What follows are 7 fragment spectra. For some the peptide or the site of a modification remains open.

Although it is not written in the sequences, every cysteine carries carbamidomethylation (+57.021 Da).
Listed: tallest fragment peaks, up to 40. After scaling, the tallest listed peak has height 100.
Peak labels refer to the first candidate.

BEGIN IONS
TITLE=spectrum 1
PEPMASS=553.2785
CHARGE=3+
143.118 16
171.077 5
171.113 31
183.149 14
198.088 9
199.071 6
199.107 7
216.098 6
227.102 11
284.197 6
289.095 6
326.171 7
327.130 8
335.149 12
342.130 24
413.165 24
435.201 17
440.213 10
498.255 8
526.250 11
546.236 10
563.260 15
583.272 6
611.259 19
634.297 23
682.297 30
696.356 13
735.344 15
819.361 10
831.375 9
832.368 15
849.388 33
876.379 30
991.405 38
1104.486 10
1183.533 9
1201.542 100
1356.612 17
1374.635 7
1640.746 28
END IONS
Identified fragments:
* 435.201 = y3
* 563.260 = y4
* 634.297 = y5
* 735.344 = y6
* 849.388 = y7
* 1374.635 = y12
* 171.113 = b2
* 284.197 = b3
* 696.356 = b7
* 546.236 = y4-NH3
* 831.375 = y7-H2O
* 832.368 = y7-NH3
* 1356.612 = y12-H2O
* 143.118 = a2
* 342.130 = internal PED
* 413.165 = internal PEDA
* 526.250 = internal PEDAI
Call: VALPEDAINTAQCQK - 0.99
Measured neutral mass: 1656.814 Da
Residues the ladder does not order: V1-A2, P4-A7, C13-K15

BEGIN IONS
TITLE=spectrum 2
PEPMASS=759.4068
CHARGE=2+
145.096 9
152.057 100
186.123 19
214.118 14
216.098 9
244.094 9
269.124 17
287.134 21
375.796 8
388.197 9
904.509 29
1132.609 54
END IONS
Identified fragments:
* 904.509 = y8
* 1132.609 = y10
* 287.134 = b3
* 269.124 = b3-H2O
* 145.096 = a2
* 186.123 = internal NV-CO
* 214.118 = internal NV
* 216.098 = internal TN
Call: ATNVDLSLEDIISK - 0.60
Measured neutral mass: 1516.799 Da

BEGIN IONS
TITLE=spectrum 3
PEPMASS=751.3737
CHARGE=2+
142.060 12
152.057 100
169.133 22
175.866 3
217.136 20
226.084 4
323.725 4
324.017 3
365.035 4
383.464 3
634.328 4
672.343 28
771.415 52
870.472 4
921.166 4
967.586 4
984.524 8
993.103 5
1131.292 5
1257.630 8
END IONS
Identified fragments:
* 672.343 = y6
* 771.415 = y7
* 870.472 = y8
* 984.524 = y9
* 1257.630 = y12
* 217.136 = a2
Call: LMSDANVVSQNPAR - 0.90
Measured neutral mass: 1500.733 Da
Residues the ladder does not order: L1-M2, S3-A5, S9-R14

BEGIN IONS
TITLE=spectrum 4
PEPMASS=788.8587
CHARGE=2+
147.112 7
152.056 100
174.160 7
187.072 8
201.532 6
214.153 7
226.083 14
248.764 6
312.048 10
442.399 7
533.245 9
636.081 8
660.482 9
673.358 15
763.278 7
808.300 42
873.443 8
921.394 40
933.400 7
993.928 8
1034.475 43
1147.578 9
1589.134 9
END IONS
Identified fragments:
* 533.245 = y4
* 808.300 = y6
* 921.394 = y7
* 1034.475 = y8
* 1147.578 = y9
* 226.083 = b2-H2O
* 187.072 = internal GE
Call: QDGELLLCDTCPR - 0.90
Measured neutral mass: 1575.703 Da
Residues the ladder does not order: Q1-E4, C8-D9, T10-R13

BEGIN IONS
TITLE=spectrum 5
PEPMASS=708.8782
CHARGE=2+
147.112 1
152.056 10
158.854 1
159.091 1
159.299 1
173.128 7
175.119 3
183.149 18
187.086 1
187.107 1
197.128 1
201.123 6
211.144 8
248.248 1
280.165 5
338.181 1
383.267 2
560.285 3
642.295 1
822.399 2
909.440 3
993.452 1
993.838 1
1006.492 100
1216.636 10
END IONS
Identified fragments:
* 175.119 = y1
* 338.181 = y2
* 822.399 = y6
* 909.440 = y7
* 1006.492 = y8
* 560.285 = y9++
* 1216.636 = y10
* 201.123 = b2
* 280.165 = b3-H2O
* 173.128 = a2
* 183.149 = internal PL-CO
* 211.144 = internal PL
Call: VTPLPSENQLYR - 0.99
Measured neutral mass: 1415.742 Da
Residues the ladder does not order: V1-T2, E7-L10

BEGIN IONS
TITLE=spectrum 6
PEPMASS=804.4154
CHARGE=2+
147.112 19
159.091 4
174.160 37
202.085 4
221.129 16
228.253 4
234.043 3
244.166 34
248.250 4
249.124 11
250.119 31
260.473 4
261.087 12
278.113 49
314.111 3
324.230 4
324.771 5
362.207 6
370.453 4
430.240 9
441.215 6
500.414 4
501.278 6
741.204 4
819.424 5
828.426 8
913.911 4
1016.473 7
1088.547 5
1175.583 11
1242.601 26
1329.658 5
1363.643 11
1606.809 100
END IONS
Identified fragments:
* 430.240 = y4
* 501.278 = y5
* 1088.547 = y10
* 1175.583 = y11
* 249.124 = b2
* 362.207 = b3
* 221.129 = a2
Call: TFLASNMTLQAPSAR - 0.90
Measured neutral mass: 1606.816 Da
Residues the ladder does not order: T1-F2, N6-Q10, P12-R15

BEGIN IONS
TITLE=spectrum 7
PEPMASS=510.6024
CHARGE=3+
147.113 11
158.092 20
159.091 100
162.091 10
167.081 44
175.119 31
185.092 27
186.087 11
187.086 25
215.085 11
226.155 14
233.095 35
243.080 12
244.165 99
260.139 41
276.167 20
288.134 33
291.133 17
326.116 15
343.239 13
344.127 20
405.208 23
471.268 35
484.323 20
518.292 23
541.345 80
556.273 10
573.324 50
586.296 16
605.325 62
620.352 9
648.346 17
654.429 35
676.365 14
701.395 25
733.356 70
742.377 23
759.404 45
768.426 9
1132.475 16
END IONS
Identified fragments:
* 175.119 = y1
* 484.323 = y4
* 541.345 = y5
* 654.429 = y6
* 186.087 = b2
* 158.092 = a2
Call: NASSTEASQLGPLVR - 0.90
Measured neutral mass: 1528.785 Da
Residues the ladder does not order: N1-A2, S3-Q9, P12-V14

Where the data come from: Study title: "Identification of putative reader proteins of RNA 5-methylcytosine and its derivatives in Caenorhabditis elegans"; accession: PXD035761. The sample was obtained from Caenorhabditis elegans. Whole-worm lysate pulldown with biotinylated modified RNA baits; TCEP reduction, iodoacetamide alkylation, Lys-C/trypsin digestion, C18 desalting; nano RP-LC (50 cm EASY-Spray C18, 4 h gradient) on Q Exactive, DDA top-15 HCD; MaxQuant, iBAQ. The digest was prepared with trypsin. Analysis was carried out on Q Exactive. Where isotope peaks gave a fragment's charge, it was converted to its singly charged m/z.